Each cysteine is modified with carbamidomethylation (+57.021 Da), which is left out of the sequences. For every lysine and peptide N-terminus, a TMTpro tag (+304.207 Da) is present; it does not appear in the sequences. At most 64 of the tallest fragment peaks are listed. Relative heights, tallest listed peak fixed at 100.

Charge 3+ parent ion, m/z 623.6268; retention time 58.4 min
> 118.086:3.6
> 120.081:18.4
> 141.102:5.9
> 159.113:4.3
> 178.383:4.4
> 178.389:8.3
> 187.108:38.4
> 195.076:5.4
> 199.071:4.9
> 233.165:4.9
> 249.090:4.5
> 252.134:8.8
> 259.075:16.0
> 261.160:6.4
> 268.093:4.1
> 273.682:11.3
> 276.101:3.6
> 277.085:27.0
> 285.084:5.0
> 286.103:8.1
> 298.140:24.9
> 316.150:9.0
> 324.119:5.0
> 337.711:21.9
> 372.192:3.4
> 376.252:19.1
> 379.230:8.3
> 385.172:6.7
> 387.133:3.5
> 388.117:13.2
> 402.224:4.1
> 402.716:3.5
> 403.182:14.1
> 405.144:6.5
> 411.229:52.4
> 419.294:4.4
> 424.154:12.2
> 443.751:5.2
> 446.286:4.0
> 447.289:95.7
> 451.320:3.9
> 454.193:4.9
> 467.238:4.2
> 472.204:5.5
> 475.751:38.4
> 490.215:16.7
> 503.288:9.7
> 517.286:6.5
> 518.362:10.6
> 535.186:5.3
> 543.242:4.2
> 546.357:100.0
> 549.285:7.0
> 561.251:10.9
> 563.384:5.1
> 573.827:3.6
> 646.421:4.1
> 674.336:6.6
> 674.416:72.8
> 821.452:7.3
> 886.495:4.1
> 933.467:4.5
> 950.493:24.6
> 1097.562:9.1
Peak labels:
546.357  b3
447.289  b2
674.416  b4
187.108  y2-H3PO4
277.085  internal-M[+15.9949]E
950.493  b6
376.252  b1
120.081  Imm-F
490.215  y5-H3PO4
259.075  internal-M[+15.9949]E-H2O
403.182  y4-H3PO4
424.154  internal-M[+15.9949]EF
561.251  y6-H3PO4
518.362  a3
1097.562  b7
316.150  y3-H3PO4
821.452  b5
674.336  y7-H3PO4
405.144  internal-QM[+15.9949]E
261.160  internal-FL
285.084  y2
233.165  internal-FL-CO
249.090  internal-M[+15.9949]E-CO
933.467  b6-NH3
419.294  a2
646.421  a4
886.495  b6-CH4SO
118.086  y1
276.101  internal-QM[+15.9949]
387.133  internal-QM[+15.9949]E-H2O
Candidate: AAVQM[+15.9949]EFLASSES[+79.9663]V
Probability correct: 0.95
Formula: C71[13C]7H127N16[15N]2O30PS
Monoisotopic mass: 1867.8599 Da
Precursor error: -0.7 ppm
Matched intensity: 64%
Bonds covered: 9 of 13
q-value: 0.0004
Source protein: Solute carrier family 2, facilitated glucose transporter member 2 (Slc2a2, P14246)
Position in protein: 510-523
Organism: Mus musculus
Measured neutral mass: 1867.859 Da
Order taken from the database: L8-E12

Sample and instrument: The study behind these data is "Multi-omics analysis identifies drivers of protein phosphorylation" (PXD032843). The sample was prepared from Mus musculus. Proteins were digested with trypsin. Fragmented using HCD.